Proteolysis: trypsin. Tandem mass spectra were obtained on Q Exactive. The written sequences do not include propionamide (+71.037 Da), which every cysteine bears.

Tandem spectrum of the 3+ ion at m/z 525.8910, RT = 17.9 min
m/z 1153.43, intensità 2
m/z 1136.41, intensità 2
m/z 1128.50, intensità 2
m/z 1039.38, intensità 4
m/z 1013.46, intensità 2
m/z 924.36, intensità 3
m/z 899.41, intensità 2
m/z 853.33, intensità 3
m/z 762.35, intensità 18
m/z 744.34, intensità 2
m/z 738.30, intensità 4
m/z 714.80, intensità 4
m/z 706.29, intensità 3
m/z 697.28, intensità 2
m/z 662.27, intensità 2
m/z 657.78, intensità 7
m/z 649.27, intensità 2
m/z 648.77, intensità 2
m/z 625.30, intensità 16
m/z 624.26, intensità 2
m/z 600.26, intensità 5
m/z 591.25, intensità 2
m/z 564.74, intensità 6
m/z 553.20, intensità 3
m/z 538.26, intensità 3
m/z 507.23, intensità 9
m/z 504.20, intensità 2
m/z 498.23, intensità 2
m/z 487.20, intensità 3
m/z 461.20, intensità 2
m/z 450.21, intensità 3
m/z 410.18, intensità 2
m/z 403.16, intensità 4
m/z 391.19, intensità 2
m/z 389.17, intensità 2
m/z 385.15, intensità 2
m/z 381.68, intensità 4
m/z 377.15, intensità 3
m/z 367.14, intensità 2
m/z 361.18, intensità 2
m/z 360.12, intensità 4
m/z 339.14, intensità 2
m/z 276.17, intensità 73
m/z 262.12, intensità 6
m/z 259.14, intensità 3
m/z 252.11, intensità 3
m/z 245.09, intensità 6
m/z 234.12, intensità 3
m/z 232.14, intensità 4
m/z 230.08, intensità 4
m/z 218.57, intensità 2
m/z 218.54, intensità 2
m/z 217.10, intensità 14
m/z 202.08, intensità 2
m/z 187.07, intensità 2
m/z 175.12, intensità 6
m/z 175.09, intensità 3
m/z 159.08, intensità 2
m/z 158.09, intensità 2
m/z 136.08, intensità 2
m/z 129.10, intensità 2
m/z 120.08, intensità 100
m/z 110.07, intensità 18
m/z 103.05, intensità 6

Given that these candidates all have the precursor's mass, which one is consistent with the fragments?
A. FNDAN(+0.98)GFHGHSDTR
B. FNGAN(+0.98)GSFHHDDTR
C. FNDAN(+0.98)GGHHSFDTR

C fits best.

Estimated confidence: firm, 99%
Fragment annotation: y1 (175.12) | y2 (276.17) | y3 (391.19) | y4 (538.26) | y5 (625.30) | y6 (762.35) | y6++ (381.68) | y7 (899.41) | y7++ (450.21) | y9 (1013.46) | y9++ (507.23) | y10++ (564.74) | y11++ (600.26) | y12++ (657.78) | y13++ (714.80) | b2 (262.12) | b3 (377.15) | y1-NH3 (158.09) | y2-NH3 (259.14) | y6-H2O (744.34) | y9-H2O++ (498.23) | y11-H2O++ (591.25) | y12-H2O++ (648.77) | y13-NH3++ (706.29) | b2-NH3 (245.09) | b3-NH3 (360.12) | a2 (234.12) | DA-CO internal (159.08) | DA internal (187.07) | ND-CO internal (202.08) | ND internal (230.08) | GGH internal (252.11) | N(+0.98)GGH internal (367.14) | HSFD internal (487.20) | imm. H (110.07) | imm. F (120.08) | y12-H2O++ isotope (649.27)